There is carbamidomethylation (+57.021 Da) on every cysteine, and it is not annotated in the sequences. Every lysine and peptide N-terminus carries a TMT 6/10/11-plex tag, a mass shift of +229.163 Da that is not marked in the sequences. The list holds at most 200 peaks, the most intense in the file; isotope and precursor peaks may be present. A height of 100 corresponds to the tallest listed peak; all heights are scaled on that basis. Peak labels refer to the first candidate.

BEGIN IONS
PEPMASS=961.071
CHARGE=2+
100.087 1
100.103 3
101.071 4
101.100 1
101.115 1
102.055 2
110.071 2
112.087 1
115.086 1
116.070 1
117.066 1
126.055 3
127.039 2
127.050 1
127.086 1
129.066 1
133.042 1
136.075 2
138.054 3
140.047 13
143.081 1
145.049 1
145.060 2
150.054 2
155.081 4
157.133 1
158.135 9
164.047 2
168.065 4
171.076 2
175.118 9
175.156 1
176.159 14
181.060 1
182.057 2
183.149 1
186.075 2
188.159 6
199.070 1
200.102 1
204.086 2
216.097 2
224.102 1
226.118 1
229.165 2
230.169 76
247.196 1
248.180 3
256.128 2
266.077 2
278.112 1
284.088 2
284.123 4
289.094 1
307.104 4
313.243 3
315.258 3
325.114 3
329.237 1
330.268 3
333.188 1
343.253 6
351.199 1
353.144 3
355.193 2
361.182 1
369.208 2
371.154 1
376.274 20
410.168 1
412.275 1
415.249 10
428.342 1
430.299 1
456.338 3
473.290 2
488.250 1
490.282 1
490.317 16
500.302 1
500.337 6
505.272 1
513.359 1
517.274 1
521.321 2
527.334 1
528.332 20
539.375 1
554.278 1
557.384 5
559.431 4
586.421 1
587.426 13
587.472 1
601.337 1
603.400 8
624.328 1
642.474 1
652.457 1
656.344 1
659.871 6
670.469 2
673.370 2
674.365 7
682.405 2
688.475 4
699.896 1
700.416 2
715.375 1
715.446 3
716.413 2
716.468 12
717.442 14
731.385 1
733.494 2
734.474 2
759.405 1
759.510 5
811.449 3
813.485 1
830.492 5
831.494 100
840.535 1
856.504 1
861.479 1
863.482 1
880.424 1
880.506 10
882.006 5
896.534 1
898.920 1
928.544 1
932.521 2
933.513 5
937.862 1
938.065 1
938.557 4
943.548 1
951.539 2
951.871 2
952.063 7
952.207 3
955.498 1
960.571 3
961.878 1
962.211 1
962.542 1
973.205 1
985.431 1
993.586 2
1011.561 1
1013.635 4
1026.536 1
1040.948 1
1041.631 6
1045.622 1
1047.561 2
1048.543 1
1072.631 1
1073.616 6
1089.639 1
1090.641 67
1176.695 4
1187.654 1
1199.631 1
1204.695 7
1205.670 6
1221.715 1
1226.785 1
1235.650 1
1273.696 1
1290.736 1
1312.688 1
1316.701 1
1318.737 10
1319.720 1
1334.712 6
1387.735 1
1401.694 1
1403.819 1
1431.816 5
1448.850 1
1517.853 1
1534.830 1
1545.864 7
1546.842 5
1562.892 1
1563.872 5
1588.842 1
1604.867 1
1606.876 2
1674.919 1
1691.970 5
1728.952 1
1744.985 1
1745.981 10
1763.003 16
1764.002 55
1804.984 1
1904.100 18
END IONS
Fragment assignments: imm. E 102.055, imm. Y 136.075, cleaved tag 230.169, internal YN 278.112, y1 376.274, y2-NH3 473.290, internal PLYN 488.250, y2 490.317, b5++ 521.321, a1 559.431, b1 587.426, internal PLYNL 601.337, y3 603.400, b7++ 659.871, a2 688.475, y4-NH3 700.416, internal PLYNLN 715.375, b8++ 716.413, b2 716.468, y4 717.442, b3-H2O 813.485, b3 831.494, y5-NH3 863.482, y5 880.506, b4 928.544, parent-H2O++ 952.063, y6 993.586, a5 1013.635, b5 1041.631, y7-NH3 1073.616, y7 1090.641, a6 1176.695, b6 1204.695, y8 1205.670, a7 1290.736, y9-H2O 1316.701, b7 1318.737, y9 1334.712, a8 1403.819, b8 1431.816, b9 1545.864
First choice: KEDPLYNLNK, near certain
Mods: only the fixed ones | Elemental formula: C79[13C]12H148N17[15N]3O24 | Calculated mass: 1920.1289 Da | Protein: Alpha actinin (NEMVEDRAFT_v1g206855, A7S4X0) | Position in protein: 194-203 | Organism: Nematostella vectensis | Measured neutral mass: 1920.127 Da | Residues the ladder does not order: none

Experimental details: The sample derives from Nematostella vectensis. Recorded for this sample: material: decellularized mesoglea (extracellular matrix). The peptides result from digestion with trypsin. Tandem mass spectra were obtained on Q Exactive.